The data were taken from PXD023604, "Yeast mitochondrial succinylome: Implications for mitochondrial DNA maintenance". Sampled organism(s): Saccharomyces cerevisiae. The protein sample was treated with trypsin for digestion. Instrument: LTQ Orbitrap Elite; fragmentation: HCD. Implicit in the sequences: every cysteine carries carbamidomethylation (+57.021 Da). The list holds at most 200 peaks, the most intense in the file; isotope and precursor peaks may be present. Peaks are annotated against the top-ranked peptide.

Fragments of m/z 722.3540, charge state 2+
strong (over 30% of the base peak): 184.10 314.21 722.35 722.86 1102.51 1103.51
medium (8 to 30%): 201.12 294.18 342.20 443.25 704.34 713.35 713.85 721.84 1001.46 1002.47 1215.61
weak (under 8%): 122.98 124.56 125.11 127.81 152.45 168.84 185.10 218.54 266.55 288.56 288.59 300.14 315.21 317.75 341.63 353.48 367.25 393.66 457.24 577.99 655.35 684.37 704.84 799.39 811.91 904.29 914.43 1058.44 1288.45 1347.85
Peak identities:
mz,ion
294.18,y2 +FK
457.24,y3 +Y
684.37,y5 +LN
799.39,y6 +D
914.43,y7 +D
1001.46,y8 +S
1102.51,y9 +T
342.20,b2 +K[Succinyl]L
443.25,b3 +T
201.12,a1
314.21,a2
713.35,parent-H2O++
722.35,parent++
315.21,a2 M+1
713.85,parent-H2O++ M+1
722.86,parent++ M+1
1002.47,y8 M+1
1103.51,y9 M+1
Possible peptides:
1. K[Succinyl]LTSDDLNYFK	99%
Modified residues: succinylation on K1
Molecular formula: C65H98N14O23
Intensity explained: 71%
Bond coverage: 7 of 10
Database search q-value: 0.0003
Stretches of unproven order: K1-L2, L7-N8, F10-K11